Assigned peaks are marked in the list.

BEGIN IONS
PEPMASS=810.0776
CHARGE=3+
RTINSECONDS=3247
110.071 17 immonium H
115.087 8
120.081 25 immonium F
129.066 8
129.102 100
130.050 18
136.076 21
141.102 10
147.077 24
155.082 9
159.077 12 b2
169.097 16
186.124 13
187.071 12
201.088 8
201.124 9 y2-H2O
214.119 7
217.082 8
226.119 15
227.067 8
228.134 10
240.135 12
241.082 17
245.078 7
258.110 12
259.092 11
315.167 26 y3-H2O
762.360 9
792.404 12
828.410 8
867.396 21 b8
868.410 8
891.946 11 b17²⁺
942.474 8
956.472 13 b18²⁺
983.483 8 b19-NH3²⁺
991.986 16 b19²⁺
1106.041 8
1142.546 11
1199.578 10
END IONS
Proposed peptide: ASQSVHEQPTKGLSGFQEALNVT - 0.60; alternatively none of these - 0.40
Precursor neutral mass: 2427.211 Da

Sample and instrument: Sample species: Homo sapiens. Experimental condition: strain: BT245; material: cells; genotype: H3K27M knockout (mutant H3F3A allele disrupted); health: diffuse midline glioma, H3K27-altered; treatment: untreated; medium: tumour stem medium; extract: HLA class I immunoprecipitation (W6/32). The experiment did not involve protease digestion of the sample. For these measurements the instrument was Orbitrap Exploris 480 and fragmentation was done by HCD.